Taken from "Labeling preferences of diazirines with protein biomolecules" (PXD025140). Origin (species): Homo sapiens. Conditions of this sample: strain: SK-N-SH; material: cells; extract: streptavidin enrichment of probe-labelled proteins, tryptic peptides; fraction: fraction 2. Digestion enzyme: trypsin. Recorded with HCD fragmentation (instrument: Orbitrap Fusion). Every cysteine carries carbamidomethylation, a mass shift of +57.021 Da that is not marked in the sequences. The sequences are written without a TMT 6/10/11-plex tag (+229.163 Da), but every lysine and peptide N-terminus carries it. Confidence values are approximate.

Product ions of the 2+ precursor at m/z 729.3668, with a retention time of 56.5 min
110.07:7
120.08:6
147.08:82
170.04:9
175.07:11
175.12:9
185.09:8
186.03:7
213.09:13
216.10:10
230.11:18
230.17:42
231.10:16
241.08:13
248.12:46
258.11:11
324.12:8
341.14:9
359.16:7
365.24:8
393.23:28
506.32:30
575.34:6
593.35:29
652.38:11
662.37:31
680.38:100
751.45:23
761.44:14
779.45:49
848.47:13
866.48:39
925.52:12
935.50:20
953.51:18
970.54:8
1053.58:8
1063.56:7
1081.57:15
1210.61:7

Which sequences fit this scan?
{"YLSSVSSQETQ": "99%"}

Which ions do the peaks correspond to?
147.08 -> y1, 248.12 -> y2, 393.23 -> b1, 506.32 -> b2, 593.35 -> b3, 680.38 -> b4, 779.45 -> b5, 866.48 -> b6, 953.51 -> b7, 1081.57 -> b8, 1210.61 -> b9, 230.11 -> y2-18, 231.10 -> y2-17, 359.16 -> y3-18, 575.34 -> b3-18, 662.37 -> b4-18, 761.44 -> b5-18, 848.47 -> b6-18, 935.50 -> b7-18, 1063.56 -> b8-18, 365.24 -> a1, 652.38 -> a4, 751.45 -> a5, 925.52 -> a7, 1053.58 -> a8, 175.07 -> int(SS), 216.10 -> int(SQ), 258.11 -> int(QE), 230.17 -> cleaved tag